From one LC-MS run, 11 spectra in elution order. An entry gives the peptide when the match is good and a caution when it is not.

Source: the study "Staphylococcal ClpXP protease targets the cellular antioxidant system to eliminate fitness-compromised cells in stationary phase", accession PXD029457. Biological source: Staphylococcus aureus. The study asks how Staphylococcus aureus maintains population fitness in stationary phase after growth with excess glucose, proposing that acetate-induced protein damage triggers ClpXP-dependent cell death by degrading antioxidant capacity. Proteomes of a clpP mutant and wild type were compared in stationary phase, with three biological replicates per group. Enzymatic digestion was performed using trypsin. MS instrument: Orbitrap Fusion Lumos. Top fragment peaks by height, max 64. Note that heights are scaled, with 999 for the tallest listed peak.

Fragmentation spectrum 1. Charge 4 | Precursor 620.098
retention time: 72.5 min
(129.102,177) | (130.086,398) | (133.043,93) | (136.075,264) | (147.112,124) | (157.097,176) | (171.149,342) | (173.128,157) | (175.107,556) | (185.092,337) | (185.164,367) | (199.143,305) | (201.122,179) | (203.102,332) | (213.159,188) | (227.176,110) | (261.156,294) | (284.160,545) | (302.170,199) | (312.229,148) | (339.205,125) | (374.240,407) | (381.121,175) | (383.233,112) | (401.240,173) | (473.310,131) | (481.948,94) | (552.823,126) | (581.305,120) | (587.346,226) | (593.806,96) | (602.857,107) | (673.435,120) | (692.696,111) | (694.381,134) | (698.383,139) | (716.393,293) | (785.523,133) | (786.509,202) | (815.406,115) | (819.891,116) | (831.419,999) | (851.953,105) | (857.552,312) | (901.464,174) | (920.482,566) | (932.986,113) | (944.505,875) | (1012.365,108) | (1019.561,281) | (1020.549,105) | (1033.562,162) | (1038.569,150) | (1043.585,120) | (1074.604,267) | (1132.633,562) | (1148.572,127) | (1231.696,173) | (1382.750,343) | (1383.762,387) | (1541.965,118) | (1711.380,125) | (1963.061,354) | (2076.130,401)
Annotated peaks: y(1) 147.112 | y(2) 261.156 | y(3) 374.240 | y(4) 473.310 | y(5) 587.346 | y(6) 716.393 | y(7) 831.419 | y(8) 944.505 | y(12) 1382.750 | y(17) 1963.061 | y(18) 2076.130 | y(18)(2+) 1038.569 | b(2) 203.102 | b(3) 302.170 | b(4) 401.240 | y(1)-18 129.102 | y(1)-17 130.086 | y(6)-18 698.383 | b(2)-18 185.092 | b(3)-18 284.160 | b(4)-18 383.233 | a(2) 175.107 | int. VV-28 171.149 | int. TV-28 173.128 | int. VI-28 185.164 | int. VV 199.143 | int. TV 201.122 | int. VI 213.159 | int. VVI 312.229 | y(12) M+1 1383.762
Match: TTVVIVDTHKPELVLDENVLNK as its M+1 isotope
Confidence in the match: near certain
Competing matches: none close
Residues the ladder does not order: V6-K10, P11-V14

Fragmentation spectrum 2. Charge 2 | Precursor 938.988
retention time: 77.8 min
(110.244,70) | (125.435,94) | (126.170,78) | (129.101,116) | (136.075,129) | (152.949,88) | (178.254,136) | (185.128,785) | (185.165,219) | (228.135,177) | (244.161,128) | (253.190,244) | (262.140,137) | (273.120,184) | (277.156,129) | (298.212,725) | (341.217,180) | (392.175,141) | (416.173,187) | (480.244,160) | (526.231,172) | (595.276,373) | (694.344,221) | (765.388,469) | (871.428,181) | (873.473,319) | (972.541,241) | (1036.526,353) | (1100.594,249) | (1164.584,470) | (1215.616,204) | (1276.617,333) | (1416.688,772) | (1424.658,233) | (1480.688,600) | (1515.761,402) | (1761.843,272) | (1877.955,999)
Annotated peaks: y(4) 480.244 | y(5) 595.276 | y(6) 694.344 | y(7) 765.388 | y(10) 1036.526 | y(12) 1164.584 | y(16) 1480.688 | b(2) 185.128 | b(3) 298.212 | y(1)-18 129.101 | y(12)-64 1100.594 | y(13)-64 1215.616 | y(16)-64 1416.688 | y(17)-64 1515.761 | int. GAV 228.135 | int. AIVG 341.217
Match: IAIVGSGN(deam)GAVTAAVDM(ox)VSK
Confidence in the match: very likely
Competing matches: none close
Residues the ladder does not order: I1-A2, G5-N8, G9-A10, V11-A13, M17-K20

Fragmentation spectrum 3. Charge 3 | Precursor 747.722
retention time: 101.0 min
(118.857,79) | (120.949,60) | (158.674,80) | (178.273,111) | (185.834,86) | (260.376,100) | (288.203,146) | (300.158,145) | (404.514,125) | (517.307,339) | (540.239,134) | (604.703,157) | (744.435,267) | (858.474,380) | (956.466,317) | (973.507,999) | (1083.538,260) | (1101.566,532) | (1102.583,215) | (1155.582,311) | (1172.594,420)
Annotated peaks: y(2) 288.203 | y(4) 517.307 | y(6) 744.435 | y(7) 858.474 | y(8) 973.507 | y(9) 1101.566 | y(10) 1172.594 | b(9) 956.466 | y(9)-18 1083.538 | y(10)-17 1155.582
Match: VDLNNTIGEIAQN(deam)NNLTQLR
Confidence in the match: very likely
Competing matches: none close
Residues the ladder does not order: V1-E9, N15-L16, T17-Q18, L19-R20

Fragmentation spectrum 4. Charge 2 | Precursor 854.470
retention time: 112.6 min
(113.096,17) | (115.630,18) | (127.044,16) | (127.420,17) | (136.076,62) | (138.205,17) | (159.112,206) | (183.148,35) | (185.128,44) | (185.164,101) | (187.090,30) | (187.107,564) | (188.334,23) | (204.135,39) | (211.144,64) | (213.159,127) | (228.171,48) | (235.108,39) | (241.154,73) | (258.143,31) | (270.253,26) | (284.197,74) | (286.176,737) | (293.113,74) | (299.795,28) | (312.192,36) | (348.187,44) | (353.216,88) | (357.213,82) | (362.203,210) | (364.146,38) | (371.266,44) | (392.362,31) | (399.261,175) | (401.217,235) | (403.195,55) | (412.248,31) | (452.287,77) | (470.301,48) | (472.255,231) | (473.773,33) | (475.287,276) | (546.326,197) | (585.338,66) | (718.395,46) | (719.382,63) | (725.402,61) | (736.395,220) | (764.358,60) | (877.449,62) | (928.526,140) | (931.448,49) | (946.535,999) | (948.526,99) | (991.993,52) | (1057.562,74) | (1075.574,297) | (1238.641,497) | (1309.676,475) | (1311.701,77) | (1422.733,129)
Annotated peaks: y(2) 204.135 | y(4) 362.203 | y(5) 475.287 | y(6) 546.326 | y(7) 736.395 | y(9) 946.535 | y(9)(2+) 473.773 | y(10) 1075.574 | y(11) 1238.641 | y(12) 1309.676 | b(2) 187.107 | b(3) 286.176 | b(4) 399.261 | b(5) 470.301 | y(7)-18 718.395 | y(9)-18 928.526 | y(10)-18 1057.562 | b(5)-18 452.287 | a(2) 159.112 | a(4) 371.266 | int. PI-28 183.148 | int. IA 185.128 | int. VI-28 185.164 | int. PI 211.144 | int. VI 213.159 | int. AY 235.108 | int. VIA 284.197 | int. YE 293.113 | int. PIW(kyn) 401.217 | int. PIW(kyn)A 472.255 | int. PIW(kyn)AI 585.338 | immonium Y 136.076
Match: SVVIAYEPIW(kyn)AIGTGK
Confidence in the match: very likely
Competing matches: none close
Residues the ladder does not order: S1-V2, P8-I9, G13-T14, G15-K16

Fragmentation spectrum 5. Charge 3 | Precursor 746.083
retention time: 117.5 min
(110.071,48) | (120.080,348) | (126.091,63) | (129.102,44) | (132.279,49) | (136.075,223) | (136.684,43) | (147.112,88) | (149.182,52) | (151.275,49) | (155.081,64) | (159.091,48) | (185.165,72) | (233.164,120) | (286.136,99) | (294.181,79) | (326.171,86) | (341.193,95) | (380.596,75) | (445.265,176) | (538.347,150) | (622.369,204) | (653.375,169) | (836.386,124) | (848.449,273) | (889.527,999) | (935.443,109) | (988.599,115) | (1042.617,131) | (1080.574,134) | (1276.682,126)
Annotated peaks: y(1) 147.112 | y(2) 341.193 | y(5) 622.369 | y(8) 889.527 | y(8)(2+) 445.265 | y(9) 988.599 | y(1)-18 129.102 | int. PG 155.081 | immonium H 110.071 | immonium Y 136.075
Match: TSISNIYAIGDIVPGLPLAH(cam)K
Confidence in the match: toss-up
Competing matches: none close

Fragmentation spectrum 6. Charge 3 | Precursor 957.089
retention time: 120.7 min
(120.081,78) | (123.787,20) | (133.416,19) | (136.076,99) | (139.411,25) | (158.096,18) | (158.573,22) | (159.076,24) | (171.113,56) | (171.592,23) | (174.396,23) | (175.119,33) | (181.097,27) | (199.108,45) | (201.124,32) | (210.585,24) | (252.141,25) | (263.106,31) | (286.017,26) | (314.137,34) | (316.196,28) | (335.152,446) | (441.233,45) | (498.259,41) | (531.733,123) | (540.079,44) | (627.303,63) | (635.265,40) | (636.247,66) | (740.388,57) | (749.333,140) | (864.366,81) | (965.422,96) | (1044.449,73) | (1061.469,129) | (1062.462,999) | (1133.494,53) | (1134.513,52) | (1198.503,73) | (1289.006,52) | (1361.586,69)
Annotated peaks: y(1) 175.119 | y(2) 335.152 | y(5) 636.247 | y(6) 749.333 | y(7) 864.366 | y(8) 965.422 | y(9) 1062.462 | y(9)(2+) 531.733 | y(10) 1133.494 | b(5) 498.259 | b(6) 627.303 | b(7) 740.388 | b(13) 1361.586 | y(1)-17 158.096 | y(9)-18 1044.449 | a(2) 159.076 | int. LG 171.113 | int. PT-18 181.097 | int. PT 199.108 | int. FD 263.106 | int. PTD 314.137 | immonium F 120.081 | immonium Y 136.076
Match: GEPTLELNDDGGYFDLAPTDLGEN(deam)C(cam)R
Confidence in the match: very likely
Competing matches: none close
Residues the ladder does not order: G1-L5, N8-Y13, F14-L16, G22-N24

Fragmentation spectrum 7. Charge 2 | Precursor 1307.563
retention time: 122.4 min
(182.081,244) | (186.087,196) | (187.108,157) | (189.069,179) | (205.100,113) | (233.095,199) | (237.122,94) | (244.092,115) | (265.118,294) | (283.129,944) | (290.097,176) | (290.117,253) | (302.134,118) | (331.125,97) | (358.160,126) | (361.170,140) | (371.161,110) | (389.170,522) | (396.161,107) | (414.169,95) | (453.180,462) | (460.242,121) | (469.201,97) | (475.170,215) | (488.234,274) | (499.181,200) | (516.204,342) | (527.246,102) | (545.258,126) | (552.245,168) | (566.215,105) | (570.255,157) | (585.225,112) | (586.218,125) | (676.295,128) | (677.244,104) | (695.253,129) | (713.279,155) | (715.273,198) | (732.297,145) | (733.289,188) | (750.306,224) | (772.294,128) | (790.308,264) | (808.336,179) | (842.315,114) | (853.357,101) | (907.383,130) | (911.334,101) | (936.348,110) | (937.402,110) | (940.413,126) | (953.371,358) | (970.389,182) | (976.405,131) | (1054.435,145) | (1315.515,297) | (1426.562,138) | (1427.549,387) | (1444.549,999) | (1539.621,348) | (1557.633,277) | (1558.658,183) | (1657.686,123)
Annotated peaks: y(1) 182.081 | y(2) 283.129 | y(3) 414.169 | y(5) 570.255 | b(2) 186.087 | b(5) 516.204 | b(7) 750.306 | b(9) 970.389 | b(12) 1315.515 | b(13) 1444.549 | b(14) 1557.633 | y(2)-18 265.118 | y(3)-18 396.161 | y(4)-18 453.180 | y(5)-18 552.245 | y(9)-18 940.413 | b(5)-17 499.181 | b(6)-18 585.225 | b(7)-18 732.297 | b(9)-17 953.371 | b(14)-18 1539.621 | int. VS 187.108 | int. GM 189.069 | int. MT-28 205.100 | int. MT 233.095 | int. NE 244.092 | int. SSD 290.097 | int. GMT 290.117 | int. SDV 302.134 | int. SNE 331.125 | int. DEI 358.160 | int. TEDE 475.170
Match: NASNESFGYTEDEIVSSDVVGMTY
Confidence in the match: very likely
Competing matches: none close
Termini: one end was not made by the enzyme | Residues the ladder does not order: N1-A2, S3-E5, S6-F7, G8-Y9, T10-D12, V15-V19, V20-G21

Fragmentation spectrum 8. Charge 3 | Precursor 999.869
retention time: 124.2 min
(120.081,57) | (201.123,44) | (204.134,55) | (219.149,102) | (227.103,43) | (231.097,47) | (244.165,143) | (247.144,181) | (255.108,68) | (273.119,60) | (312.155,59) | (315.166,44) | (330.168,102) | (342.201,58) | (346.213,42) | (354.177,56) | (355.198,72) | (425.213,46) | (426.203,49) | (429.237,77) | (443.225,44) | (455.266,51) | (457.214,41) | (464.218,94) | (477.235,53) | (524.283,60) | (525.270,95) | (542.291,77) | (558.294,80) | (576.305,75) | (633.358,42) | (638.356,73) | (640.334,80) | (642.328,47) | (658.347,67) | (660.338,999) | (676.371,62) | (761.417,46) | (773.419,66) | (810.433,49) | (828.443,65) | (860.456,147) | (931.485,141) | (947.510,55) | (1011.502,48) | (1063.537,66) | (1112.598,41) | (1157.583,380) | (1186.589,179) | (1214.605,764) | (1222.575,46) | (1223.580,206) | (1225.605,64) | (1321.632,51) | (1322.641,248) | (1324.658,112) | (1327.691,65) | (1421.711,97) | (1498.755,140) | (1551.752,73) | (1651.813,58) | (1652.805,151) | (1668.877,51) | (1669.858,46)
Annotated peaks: y(2) 204.134 | y(4) 464.218 | y(6) 660.338 | y(7) 773.419 | y(8) 860.456 | y(9) 931.485 | b(3) 273.119 | b(5) 443.225 | b(6) 542.291 | y(3)-18 315.166 | y(6)-18 642.328 | b(3)-18 255.108 | b(4)-18 354.177 | b(5)-18 425.213 | b(5)-17 426.203 | b(6)-18 524.283 | b(6)-17 525.270 | b(7)-17 638.356 | b(11)-18 1011.502 | int. ITD-18 312.155 | int. ITD 330.168 | int. PVME 457.214
Match: GNTVAVITDGTAVLGLGNIGP(ox)EASIPVMEGK as its M+1 isotope
Confidence in the match: very likely
Competing matches: none close
Residues the ladder does not order: G1-T3, V4-A5, I7-E22, P26-V27, M28-E29, G30-K31

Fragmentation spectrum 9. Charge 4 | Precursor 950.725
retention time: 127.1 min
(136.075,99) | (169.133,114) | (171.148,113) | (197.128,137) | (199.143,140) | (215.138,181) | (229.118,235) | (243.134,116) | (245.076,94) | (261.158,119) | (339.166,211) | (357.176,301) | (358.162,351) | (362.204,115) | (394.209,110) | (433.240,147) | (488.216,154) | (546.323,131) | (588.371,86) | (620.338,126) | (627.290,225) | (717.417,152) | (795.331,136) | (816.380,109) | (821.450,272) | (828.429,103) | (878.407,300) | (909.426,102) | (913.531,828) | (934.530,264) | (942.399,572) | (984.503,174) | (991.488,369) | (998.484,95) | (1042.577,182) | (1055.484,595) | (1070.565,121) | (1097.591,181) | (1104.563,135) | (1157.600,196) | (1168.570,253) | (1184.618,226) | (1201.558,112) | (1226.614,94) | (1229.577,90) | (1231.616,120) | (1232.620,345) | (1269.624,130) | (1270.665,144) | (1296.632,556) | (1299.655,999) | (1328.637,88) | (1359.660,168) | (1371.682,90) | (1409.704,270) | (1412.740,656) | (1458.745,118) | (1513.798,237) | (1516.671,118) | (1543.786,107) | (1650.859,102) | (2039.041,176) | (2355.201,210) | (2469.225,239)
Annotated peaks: y(5) 588.371 | y(6) 717.417 | y(8) 913.531 | y(9) 1042.577 | y(10) 1157.600 | y(11) 1270.665 | y(14) 1513.798 | y(15) 1650.859 | y(21) 2355.201 | y(22) 2469.225 | b(2) 229.118 | b(3) 358.162 | b(7) 816.380 | y(22)-17(2+) 1226.614
Match: IDEIMDVLESNANSEVFELHGSVIDEPVEIQSIK as its M+1 isotope
Confidence in the match: very likely
Competing matches: none close
Residues the ladder does not order: I1-D2, I4-V7, L8-A12, S14-L19, G21-V23, P27-V28, I30-K34

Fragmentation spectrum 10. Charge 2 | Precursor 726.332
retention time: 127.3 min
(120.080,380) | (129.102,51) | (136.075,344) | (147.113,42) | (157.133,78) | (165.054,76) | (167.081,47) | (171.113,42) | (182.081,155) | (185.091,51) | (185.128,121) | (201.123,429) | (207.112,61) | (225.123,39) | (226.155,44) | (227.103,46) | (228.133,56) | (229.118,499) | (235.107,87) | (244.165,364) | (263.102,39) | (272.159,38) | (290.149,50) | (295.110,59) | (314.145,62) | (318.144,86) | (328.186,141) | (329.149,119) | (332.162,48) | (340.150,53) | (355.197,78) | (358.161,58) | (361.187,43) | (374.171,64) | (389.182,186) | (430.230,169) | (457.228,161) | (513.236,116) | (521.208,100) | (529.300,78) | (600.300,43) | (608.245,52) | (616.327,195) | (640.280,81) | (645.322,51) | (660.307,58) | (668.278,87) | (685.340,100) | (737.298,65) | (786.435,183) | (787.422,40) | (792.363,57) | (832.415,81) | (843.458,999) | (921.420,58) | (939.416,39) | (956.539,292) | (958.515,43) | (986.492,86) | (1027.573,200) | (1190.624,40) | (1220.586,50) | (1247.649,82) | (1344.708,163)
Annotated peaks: y(1) 182.081 | y(2) 329.149 | y(4) 513.236 | y(5) 660.307 | b(2) 185.128 | b(3) 272.159 | b(6) 645.322 | b(7) 792.363 | b(8) 939.416 | b(8)-18 921.420 | a(2) 157.133 | a(3) 244.165 | int. FPS 332.162 | int. PEF 374.171 | int. PEFM(ox) 521.208 | int. PEFM(ox)F 668.278 | immonium F 120.080 | immonium Y 136.075
Match: IASPEFM(ox)FPSFY
Confidence in the match: very likely
Competing matches: none close
Termini: one end was not made by the enzyme | Residues the ladder does not order: I1-A2, P4-F6, P9-S10

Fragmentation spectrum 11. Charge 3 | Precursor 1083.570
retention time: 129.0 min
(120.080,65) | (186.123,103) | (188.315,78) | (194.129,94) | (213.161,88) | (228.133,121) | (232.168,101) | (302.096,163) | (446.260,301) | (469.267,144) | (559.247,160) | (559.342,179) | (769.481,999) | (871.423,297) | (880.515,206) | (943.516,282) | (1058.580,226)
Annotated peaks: y(3) 446.260 | y(4) 559.342 | y(6) 769.481 | y(7)-17 880.515 | int. LV 213.161 | int. LN 228.133 | immonium F 120.080
Match: LLNTFFELVQIDSETGNESTIQPILK(ac)EK
Confidence in the match: toss-up
Competing matches: none close